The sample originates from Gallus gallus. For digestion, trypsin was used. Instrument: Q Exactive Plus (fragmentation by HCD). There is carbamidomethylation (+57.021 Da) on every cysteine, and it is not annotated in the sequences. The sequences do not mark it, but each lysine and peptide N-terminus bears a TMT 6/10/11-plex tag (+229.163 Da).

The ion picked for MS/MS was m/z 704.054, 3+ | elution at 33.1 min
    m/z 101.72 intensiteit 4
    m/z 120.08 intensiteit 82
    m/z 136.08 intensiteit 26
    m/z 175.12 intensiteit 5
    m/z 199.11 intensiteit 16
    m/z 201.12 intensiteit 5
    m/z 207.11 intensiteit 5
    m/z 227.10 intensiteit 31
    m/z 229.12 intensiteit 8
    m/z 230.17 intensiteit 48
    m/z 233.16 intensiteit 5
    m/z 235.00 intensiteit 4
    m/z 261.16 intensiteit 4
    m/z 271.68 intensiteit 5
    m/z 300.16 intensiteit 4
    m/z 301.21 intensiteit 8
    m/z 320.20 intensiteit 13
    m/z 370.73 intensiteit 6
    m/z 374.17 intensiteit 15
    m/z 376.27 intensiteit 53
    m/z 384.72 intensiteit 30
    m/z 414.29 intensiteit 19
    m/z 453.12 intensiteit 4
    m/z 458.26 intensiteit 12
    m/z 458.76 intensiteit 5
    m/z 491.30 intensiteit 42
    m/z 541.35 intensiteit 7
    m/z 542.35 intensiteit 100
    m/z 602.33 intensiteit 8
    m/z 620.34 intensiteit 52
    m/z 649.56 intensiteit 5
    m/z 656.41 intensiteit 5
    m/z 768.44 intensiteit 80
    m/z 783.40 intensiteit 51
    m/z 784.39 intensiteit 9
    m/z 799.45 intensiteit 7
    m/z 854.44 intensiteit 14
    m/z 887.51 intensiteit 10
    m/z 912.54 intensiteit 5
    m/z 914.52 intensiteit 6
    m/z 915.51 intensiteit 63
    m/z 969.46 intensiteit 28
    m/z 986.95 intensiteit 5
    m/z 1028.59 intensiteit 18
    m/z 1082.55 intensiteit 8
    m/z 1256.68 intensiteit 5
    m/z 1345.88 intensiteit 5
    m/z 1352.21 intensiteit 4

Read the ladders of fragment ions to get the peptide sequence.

Precursor record: m/z 704.054 | charge 3+ | neutral mass 2109.140 Da.

y ladder (C-terminus first), start = water + proton (19.018):
y1 376.27: +357.25 = K(+229.16)
y2 491.30: +115.03 = D
y3 620.34: +129.04 = E
y4 783.40: +163.06 = Y
y5 854.44: +71.04 = A
y6 969.46: +115.02 = D
y7 1082.55: +113.09 = L/I
The last y ion falls 1027.60 short of MH+, which corresponds to a gap of unknown composition

b ions read from the N-terminal end; the starting point is a proton (1.007):
b1 301.21: +300.20 = A with the terminal +229.16
b2 414.29: +113.08 = L/I
b3 542.35: +128.06 = Q
b5 768.44: +226.09 = a gap that may be E + P (this step gives no order)
b6 915.51: +147.07 = F
b7 1028.59: +113.08 = L/I

Putting the steps together: ALQ<gap 226.09>FLLDAYEDK. This is not a full sequence. Any L could be I.

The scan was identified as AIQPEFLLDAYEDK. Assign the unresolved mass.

The gap of 226.09 is PE, calculated 226.095.
Calculated mass 2109.140 Da; observed 2109.140 Da.

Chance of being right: 99%
Ion assignments:
ion	m/z
immonium F	120.08
immonium Y	136.08
internal PE-CO	199.11
internal LD-CO	201.12
internal PE	227.10
internal LD	229.12
cleaved tag	230.17
internal FL-CO	233.16
internal FL	261.16
internal LDA	300.16
b1	301.21
internal PEF	374.17
y1	376.27
b2	414.29
y2	491.30
b3	542.35
y3-H2O	602.33
y3	620.34
b5	768.44
y4	783.40
y5	854.44
b6	915.51
y6	969.46
b7	1028.59
y7	1082.55